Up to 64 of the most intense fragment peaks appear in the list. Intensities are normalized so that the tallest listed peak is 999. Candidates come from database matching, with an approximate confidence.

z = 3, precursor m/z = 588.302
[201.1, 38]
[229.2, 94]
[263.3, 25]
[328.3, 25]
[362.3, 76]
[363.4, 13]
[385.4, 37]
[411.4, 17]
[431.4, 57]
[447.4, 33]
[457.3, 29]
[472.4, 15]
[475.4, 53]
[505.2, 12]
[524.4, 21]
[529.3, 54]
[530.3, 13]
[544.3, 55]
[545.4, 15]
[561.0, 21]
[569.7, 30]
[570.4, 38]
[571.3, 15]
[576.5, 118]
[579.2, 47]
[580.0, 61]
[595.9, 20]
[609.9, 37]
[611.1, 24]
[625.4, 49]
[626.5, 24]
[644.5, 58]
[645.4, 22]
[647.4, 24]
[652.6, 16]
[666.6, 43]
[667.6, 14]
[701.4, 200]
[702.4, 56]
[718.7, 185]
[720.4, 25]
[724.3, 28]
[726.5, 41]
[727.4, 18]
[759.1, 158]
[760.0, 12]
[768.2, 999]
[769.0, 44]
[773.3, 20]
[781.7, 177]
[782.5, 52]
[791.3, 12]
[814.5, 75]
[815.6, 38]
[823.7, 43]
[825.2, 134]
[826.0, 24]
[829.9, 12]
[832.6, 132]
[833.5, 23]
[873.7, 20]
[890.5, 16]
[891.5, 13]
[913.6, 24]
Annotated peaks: 524.4 is y4, 625.4 is y5, 726.5 is y6, 718.7 is y12(2+), 768.2 is y13(2+), 832.6 is y14(2+), 229.2 is b2, 328.3 is b3, 475.4 is b4, 890.5 is b8, 457.3 is b4-H2O, 701.4 is b6-NH3, 626.5 is y5 M+1, 702.4 is b6-NH3 M+1, 727.4 is y6 M+1
Best hit: VEVFKDGDFTTIYTK
Probability: 99%
PTMs: none | Molecular formula: C82H123N17O26 | Bond coverage: 8 of 14 | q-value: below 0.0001 | Residues the ladder does not order: K5-D8, I12-K15

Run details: Organisms in this study: Bathymodiolus thermophilus and Bathymodiolus azoricus. Recorded for this sample: material: gill tissue. The protease here was trypsin. The fragment scans are low resolution (about ±0.5 m/z).